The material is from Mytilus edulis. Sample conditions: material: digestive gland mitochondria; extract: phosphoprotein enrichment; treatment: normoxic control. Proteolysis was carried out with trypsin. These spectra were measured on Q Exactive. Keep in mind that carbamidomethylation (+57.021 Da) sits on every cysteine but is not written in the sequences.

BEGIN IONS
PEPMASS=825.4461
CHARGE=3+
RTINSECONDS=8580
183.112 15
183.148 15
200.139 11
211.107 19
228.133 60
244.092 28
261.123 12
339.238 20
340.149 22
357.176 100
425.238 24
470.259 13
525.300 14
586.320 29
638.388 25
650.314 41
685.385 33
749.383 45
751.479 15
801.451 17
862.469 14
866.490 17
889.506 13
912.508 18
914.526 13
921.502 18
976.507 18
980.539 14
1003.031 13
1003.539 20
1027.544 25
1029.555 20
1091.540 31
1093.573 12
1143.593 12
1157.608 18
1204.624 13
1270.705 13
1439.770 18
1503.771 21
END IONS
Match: LNEIYPIKGELIDNLVNM[Oxidation]LEK (confidence 99%)
Chemical formula: C111H184N26O35S; Calculated monoisotopic mass: 2473.3138 Da; Backbone bonds with an ion: 12 of 20; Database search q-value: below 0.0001; Protein match: Guanylate cyclase (MEDL_20073, A0A8S3RGD5); Residues: 1362-1382; Organism: Mytilus edulis; Measured neutral mass: 2473.316 Da; Stretches of unproven order: L1-N2, P6-K8, G9-E10, N17-K21
Identified fragments: 650.31 = y5; 749.38 = y6; 862.47 = y7; 976.51 = y8; 1091.54 = y9; 1204.62 = y10; 1503.77 = y13; 921.50 = y16++; 1003.03 = y17++; 228.13 = b2; 357.18 = b3; 470.26 = b4; 1157.61 = b10; 1270.71 = b11; 586.32 = y5-CH4SO; 685.39 = y6-CH4SO; 1027.54 = y9-CH4SO; 1439.77 = y13-CH4SO; 889.51 = y16-CH4SO++; 912.51 = y16-H2O++; 211.11 = b2-NH3; 340.15 = b3-NH3; 200.14 = a2; 244.09 = int NE; 261.12 = int YP; 339.24 = int PIK; 525.30 = int PIKGE; 638.39 = int PIKGEL; 1003.54 = y17++ M+1